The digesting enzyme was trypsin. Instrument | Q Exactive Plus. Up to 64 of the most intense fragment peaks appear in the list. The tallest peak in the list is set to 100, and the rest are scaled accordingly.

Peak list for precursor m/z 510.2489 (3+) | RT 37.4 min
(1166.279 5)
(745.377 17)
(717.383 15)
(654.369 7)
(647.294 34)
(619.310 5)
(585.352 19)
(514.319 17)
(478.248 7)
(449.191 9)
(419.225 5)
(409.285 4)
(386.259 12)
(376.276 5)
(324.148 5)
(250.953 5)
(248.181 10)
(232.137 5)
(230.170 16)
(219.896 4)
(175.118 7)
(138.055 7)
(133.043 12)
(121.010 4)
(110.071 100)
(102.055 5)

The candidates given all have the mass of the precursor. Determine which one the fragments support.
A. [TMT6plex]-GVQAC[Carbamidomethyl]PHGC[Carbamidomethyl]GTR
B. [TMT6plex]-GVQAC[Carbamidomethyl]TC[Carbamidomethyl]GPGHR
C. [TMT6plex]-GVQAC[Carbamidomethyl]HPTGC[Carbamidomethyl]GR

Option: C; peptide: [TMT6plex]-GVQAC[Carbamidomethyl]HPTGC[Carbamidomethyl]GR. Matches among the b and y ions: 5 for A, 5 for B and 9 for C.

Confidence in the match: 99%
Ions assigned:
mz,ion
110.071,imm H
647.294,y6
585.352,b4
514.319,b3
745.377,b5
230.170,tag ion
717.383,a5
386.259,b2
133.043,imm C(cam)
449.191,y4
175.118,y1
324.148,y6^2+
232.137,y2